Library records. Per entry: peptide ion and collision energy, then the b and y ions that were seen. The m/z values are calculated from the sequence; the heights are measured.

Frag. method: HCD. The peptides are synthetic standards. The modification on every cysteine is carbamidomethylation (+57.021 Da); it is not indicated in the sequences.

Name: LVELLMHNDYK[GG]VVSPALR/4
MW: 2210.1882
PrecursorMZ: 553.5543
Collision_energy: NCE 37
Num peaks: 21
175.119 200 y1
213.160 230 b2
228.650 130 y4^2+
272.166 30 y5^2+
288.203 60 y2
342.202 150 b3
359.240 80 y3
455.286 30 b4
456.293 619 y4
543.325 879 y5
642.393 999 y6
741.462 480 y7
756.900 60 y12^2+
822.420 50 y13^2+
878.962 20 y14^2+
962.503 30 b16^2+
983.600 60 y8
1065.540 30 b9
1228.603 30 b10
1261.690 30 y10
1375.733 30 y11

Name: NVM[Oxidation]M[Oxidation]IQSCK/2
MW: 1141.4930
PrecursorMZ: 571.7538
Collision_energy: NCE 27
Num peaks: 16
147.113 90 y1
214.119 390 b2
307.143 110 y2
361.154 210 b3
394.175 420 y3
465.198 619 y7^2+
508.189 120 b4
514.732 330 y8^2+
522.234 350 y4
621.273 120 b5
635.318 220 y5
749.332 60 b6
782.354 450 y6
836.364 20 b7
929.389 999 y7
996.395 10 b8

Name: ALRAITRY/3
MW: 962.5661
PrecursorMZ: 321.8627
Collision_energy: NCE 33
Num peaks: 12
171.118 90 b3^2+
182.081 110 y1
185.128 70 b2
206.637 10 b4^2+
338.182 140 y2
341.230 569 b3
390.230 400 y6^2+
412.267 200 b4
439.230 949 y3
446.772 999 y7^2+
552.314 160 y4
623.351 470 y5

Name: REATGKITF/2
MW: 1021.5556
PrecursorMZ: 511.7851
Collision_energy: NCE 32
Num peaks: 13
166.086 220 y1
267.134 779 y2
286.151 20 b2
322.180 110 b6^2+
357.188 30 b3
378.722 400 b7^2+
380.218 20 y3
429.246 410 b8^2+
458.236 90 b4
515.257 330 b5
643.352 999 b6
756.436 539 b7
857.484 20 b8

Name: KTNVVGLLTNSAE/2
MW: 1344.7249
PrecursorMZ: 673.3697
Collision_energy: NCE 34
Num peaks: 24
148.060 999 y1
219.098 619 y2
230.150 70 b2
306.130 180 y3
344.193 70 b3
356.721 50 b7^2+
413.263 70 b8^2+
420.173 110 y4
443.261 380 b4
463.787 140 b9^2+
520.809 30 b10^2+
521.220 120 y5
542.330 549 b5
564.325 270 b11^2+
599.351 190 b6
634.304 90 y6
712.435 859 b7
747.388 10 y7
804.410 20 y8
825.519 689 b8
926.567 270 b9
1040.610 110 b10
1127.642 70 b11
1198.679 30 b12

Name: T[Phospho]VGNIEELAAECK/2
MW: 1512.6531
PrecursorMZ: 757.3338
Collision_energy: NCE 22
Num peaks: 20
147.113 70 y1
281.090 210 b2
307.143 290 y2
338.111 40 b3
436.186 280 y3
452.154 50 b4
507.223 539 y4
531.760 20 y9^2+
565.238 150 b5
578.260 410 y5
588.782 80 y10^2+
617.293 210 y11^2+
666.827 110 y12^2+
691.344 390 y6
820.387 430 y7
949.430 999 y8
1062.514 350 y9
1176.557 340 y10
1233.578 769 y11
1332.646 130 y12

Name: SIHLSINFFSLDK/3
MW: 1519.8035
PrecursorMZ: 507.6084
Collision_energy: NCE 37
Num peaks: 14
147.113 390 y1
201.123 170 b2
262.140 849 y2
338.182 839 b3
375.224 290 y3
451.266 370 b4
462.256 999 y4
538.298 519 b5
609.324 460 y5
651.382 70 b6
756.393 210 y6
765.425 260 b7
870.436 40 y7
912.494 60 b8

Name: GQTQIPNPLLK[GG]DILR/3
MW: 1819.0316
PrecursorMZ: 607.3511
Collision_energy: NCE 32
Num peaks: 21
175.119 210 y1
186.087 539 b2
287.135 130 b3
288.203 70 y2
379.730 50 y5^2+
401.287 140 y3
415.194 50 b4
436.272 90 y6^2+
516.314 310 y4
528.278 130 b5
541.340 959 y8^2+
598.362 120 y9^2+
646.888 999 y10^2+
703.430 340 y11^2+
739.373 80 b7
758.452 789 y5
871.536 979 y6
984.620 180 y7
1081.673 859 y8
1195.716 110 y9
1292.769 629 y10

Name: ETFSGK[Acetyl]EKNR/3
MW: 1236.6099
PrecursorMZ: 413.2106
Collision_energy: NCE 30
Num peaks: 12
175.119 20 y1
289.162 40 y2
358.706 110 y5^2+
387.217 420 y6^2+
417.257 80 y3
430.733 999 y7^2+
504.267 290 y8^2+
546.299 170 y4
554.791 30 y9^2+
716.405 30 y5
773.426 80 y6
860.458 70 y7